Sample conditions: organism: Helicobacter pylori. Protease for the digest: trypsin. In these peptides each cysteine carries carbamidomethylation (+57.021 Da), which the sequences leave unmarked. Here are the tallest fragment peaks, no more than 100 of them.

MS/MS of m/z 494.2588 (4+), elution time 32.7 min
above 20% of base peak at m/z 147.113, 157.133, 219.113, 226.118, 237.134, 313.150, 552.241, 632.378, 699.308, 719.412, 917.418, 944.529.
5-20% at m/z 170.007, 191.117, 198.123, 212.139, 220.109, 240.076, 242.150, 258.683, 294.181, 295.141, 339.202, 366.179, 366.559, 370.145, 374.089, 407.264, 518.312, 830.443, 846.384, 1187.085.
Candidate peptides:
1) VHEGEFFALPQSPQLFK | firm
Formula: C94H136N22O25; Theoretical neutral mass: 1973.0047 Da; Taxon: Helicobacter pylori; Residues the ladder does not order: V1-H2, G4-E5, P10-Q11, P13-Q14
Annotated peaks:
- y1, 147.11
- internal FA-CO, 191.12
- internal PQ-CO, 198.12
- internal FA, 219.11
- internal PQ, 226.12
- b2, 237.13
- internal QL, 242.15
- y2, 294.18
- internal PQS-H2O, 295.14
- internal PQS, 313.15
- internal LPQ, 339.20
- b3, 366.18
- y3, 407.26
- b5, 552.24
- y5, 632.38
- b6, 699.31
- y6, 719.41
- y7-NH3, 830.44
- b7, 846.38
- b8, 917.42
- y8, 944.53